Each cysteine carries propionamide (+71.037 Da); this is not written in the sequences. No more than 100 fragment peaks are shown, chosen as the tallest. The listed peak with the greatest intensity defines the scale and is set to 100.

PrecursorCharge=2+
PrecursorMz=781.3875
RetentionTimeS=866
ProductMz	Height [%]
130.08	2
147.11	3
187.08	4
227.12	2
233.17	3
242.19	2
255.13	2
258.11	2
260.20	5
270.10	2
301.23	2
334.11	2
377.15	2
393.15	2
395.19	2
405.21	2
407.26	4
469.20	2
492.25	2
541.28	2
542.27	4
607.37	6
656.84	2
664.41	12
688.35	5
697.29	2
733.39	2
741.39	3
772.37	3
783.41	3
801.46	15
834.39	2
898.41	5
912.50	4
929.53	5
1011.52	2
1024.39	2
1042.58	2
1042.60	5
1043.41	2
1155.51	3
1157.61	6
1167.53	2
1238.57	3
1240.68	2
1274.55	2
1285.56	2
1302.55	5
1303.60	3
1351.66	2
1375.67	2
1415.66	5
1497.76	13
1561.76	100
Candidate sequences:
  GEAM(+15.99)DLQHGSLFLK (0.99)
Formula: C68H108N18O22S; Precursor mass error: -0.1 ppm; Matched intensity: 70%; Bond coverage: 11 of 13; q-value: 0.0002; From protein: L-lactate dehydrogenase (ldha, A0A8C4EFY2); Residues: 68-81; Species: Dicentrarchus labrax; Measured neutral mass: 1560.760 Da; Residues the ladder does not order: G1-E2, S10-L11
Fragment annotation:
- 1561.76: precursor
- 801.46: y7
- 664.41: y6
- 1157.61: y10
- 607.37: y5
- 1042.60: y9
- 688.35: y12²⁺
- 1415.66: b13
- 260.20: y2
- 929.53: y8
- 407.26: y3
- 912.50: y8-NH3
- 147.11: y1
- 772.37: precursor-H2O²⁺
- 1155.51: b11
- 1238.57: b12-CH4SO
- 258.11: b3
- 1351.66: b13-CH4SO
- 242.19: y2-H2O
- 334.11: int(AM(+15.99)D)
- 469.20: b9-H2O²⁺
- 1285.56: b12-NH3

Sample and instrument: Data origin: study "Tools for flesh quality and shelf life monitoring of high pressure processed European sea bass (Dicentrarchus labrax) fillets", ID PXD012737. Species of origin: Dicentrarchus labrax. Digestion of the proteins employed trypsin. The mass spectrometer was TripleTOF 5600.